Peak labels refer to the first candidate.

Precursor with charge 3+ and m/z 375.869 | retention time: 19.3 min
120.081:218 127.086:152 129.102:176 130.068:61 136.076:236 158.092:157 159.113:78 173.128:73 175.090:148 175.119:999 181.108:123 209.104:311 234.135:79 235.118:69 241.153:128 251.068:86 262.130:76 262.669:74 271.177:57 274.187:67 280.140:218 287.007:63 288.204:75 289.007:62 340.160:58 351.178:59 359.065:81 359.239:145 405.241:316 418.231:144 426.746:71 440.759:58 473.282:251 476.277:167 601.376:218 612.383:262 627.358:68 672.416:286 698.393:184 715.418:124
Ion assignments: no assignments
Interpretation: unidentified
Neutral mass: 1124.585 Da

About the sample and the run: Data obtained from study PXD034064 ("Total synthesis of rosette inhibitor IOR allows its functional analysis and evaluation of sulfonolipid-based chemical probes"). Digest: trypsin.